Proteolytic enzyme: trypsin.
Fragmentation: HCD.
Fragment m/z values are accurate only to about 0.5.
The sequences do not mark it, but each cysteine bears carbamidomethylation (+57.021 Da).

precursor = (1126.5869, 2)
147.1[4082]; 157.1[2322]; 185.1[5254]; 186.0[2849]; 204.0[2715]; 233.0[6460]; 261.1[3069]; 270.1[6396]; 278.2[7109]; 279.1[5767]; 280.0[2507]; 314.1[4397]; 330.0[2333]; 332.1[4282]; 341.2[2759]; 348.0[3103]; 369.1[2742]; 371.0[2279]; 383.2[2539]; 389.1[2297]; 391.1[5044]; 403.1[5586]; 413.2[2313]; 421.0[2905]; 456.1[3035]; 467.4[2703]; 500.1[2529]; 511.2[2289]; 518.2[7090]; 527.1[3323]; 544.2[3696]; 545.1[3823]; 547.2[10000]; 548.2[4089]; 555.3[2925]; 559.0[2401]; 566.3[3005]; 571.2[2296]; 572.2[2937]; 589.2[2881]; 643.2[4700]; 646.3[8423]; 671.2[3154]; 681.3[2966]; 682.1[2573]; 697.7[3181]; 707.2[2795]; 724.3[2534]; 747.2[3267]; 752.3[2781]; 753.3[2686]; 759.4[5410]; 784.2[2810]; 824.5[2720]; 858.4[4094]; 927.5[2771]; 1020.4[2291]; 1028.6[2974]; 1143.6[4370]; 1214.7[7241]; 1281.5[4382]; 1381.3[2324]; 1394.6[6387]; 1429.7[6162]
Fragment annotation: y1 +K at 147.1, y2 +M at 278.2, y3 +L at 391.1, y5 +GV at 547.2, y6 +V at 646.3, y7 +I at 759.4, y8 +V at 858.4, y10 +GL at 1028.6, y11 +D at 1143.6, y11++ at 572.2, y12 +A at 1214.7, y14 +SQ at 1429.7, b2 +YP at 261.1, b3 +S at 348.0, b5 +FA at 566.3, b6 +D at 681.3, b7 +A at 752.3, b13 at 1281.5, b14 +L at 1394.6, b3-H2O at 330.0, b10-H2O at 1020.4, a2 at 233.0, a7 at 724.3, y5 isotope at 548.2
Peptide: YPSFADAASQADGLVIVGVLMK
ID confidence: high, 99%
Elemental formula: C102H162N24O31S
Theoretical neutral mass: 2251.1559 Da
Precursor error: +1.5 ppm